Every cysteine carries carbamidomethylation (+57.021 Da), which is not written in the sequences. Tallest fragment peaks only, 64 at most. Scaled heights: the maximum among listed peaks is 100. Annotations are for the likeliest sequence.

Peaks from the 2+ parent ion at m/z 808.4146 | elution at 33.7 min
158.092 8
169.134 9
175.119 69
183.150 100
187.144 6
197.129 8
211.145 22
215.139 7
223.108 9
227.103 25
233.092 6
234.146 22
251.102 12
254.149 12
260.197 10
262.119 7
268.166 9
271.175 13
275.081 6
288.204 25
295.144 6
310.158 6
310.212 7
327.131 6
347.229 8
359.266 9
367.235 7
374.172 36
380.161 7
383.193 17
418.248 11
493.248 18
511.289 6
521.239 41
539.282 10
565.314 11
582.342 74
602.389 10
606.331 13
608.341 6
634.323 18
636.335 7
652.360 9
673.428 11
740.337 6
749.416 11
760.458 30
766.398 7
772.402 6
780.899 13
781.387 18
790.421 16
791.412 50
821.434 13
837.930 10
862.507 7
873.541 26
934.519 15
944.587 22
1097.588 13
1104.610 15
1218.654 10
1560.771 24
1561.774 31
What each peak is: 260.197 y2+ +LK | 359.266 y3+ +V | 602.389 y6+ +SGV | 673.428 y7+ +A | 760.458 y8+ +S | 873.541 y9+ +L | 944.587 y10+ +A | 1104.610 y11+ +C | 1218.654 y12+ +N | 251.102 b2+ +YS | 233.092 b2-H2O+ | 380.161 b3-H2O+ | 223.108 a2+
Peptide call: YSFNCALSASGVVLK
Conf.: 0.99
Not ruled out: nothing close
Explained intensity: 16%
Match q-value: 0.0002
Neutral mass: 1614.815 Da

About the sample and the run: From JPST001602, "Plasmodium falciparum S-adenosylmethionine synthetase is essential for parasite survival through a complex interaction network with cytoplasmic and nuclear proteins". Experimental condition: organism: Plasmodium falciparum; strain: NF54; extract: streptavidin pull-down of biotinylated proteins; method: nanoLC-MS/MS Orbitrap Exploris 480 DDA positive mode. Cleavage enzyme: trypsin. MS/MS fragmentation: HCD.